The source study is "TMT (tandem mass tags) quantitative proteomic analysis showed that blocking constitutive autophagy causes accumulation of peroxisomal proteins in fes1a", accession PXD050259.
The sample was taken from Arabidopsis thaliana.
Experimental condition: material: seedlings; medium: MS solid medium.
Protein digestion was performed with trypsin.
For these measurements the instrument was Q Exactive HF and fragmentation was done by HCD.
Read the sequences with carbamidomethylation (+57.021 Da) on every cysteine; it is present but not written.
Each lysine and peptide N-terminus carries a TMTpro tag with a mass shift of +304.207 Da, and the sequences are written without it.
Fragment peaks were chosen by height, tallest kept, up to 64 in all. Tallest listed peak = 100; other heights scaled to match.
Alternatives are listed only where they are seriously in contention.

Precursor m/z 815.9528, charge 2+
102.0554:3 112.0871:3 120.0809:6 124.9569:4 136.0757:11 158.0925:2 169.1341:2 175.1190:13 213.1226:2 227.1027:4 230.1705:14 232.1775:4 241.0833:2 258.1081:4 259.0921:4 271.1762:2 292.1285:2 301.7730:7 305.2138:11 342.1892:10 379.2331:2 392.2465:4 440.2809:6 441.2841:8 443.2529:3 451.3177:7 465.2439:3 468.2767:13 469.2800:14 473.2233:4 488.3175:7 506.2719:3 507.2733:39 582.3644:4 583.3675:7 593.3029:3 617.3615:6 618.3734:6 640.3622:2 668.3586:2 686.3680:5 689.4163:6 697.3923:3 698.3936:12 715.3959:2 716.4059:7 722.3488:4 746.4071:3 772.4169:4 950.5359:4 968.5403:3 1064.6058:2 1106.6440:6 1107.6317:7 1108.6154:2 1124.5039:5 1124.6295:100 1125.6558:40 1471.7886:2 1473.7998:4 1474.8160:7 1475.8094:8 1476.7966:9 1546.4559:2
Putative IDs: {"SDPPAIEESLLR": "99%"}
Elemental formula: C65[13C]7H120N16[15N]2O24; Theoretical neutral mass: 1629.8898 Da; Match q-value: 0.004; Precursor neutral mass: 1629.891 Da; Order not fixed by the main ion series: P3-A5, S9-L11
Annotated peaks:
175.1190,y1 +R
488.3175,y4 +SLL
617.3615,y5 +E
746.4071,y6 +E
1124.6295,y10
392.2465,b1 +S
507.2733,b2 +D
772.4169,b5 +PPA
158.0925,y1-NH3
271.1762,y2-NH3
379.2331,int(PPAI)
443.2529,int(ESLL)
102.0554,imm E
112.0871,imm R-NH3
305.2138,cleaved tag